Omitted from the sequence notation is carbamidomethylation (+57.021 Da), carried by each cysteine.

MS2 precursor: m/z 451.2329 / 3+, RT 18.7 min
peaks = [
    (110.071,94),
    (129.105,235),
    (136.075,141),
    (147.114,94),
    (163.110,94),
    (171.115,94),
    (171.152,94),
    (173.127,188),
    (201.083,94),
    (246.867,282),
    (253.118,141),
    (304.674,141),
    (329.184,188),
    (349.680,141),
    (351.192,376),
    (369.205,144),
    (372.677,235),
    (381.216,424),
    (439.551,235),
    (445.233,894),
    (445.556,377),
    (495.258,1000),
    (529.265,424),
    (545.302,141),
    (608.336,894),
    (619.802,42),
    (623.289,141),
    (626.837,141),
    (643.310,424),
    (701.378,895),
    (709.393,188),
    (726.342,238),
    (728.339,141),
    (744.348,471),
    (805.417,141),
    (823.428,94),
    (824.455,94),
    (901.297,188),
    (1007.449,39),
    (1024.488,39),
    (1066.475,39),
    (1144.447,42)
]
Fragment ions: {"147.114": "y1 +K", "381.216": "y3 +AY", "495.258": "y4 +N", "608.336": "y5 +L", "304.674": "y5(2+)", "709.393": "y6 +T", "823.428": "y7 +N", "329.184": "b3 +KEA", "529.265": "b5 +AE", "643.310": "b6 +N", "744.348": "b7 +T", "372.677": "b7(2+)", "805.417": "y7-H2O", "726.342": "b7-H2O", "1024.488": "b10-H2O", "445.233": "precursor-H2O(3+)", "445.556": "precursor-NH3(3+)", "136.075": "Y immonium"}
Peptide matches:
- KEAAENTLNAYK (0.99)
Modifications: none; Mass error: -0.8 ppm; Bond coverage: 7 of 11; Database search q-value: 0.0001

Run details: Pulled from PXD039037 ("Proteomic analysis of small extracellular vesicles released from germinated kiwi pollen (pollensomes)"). The sample was sourced from Actinidia chinensis. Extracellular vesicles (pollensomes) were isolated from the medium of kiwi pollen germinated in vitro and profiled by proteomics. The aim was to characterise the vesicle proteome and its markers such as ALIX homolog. Conditions of this sample: material: extracellular vesicles from pollen; treatment: germinated pollen; medium: germination medium (10% sucrose, boric acid, calcium nitrate). Digestion: trypsin. For these measurements the instrument was TripleTOF 6600.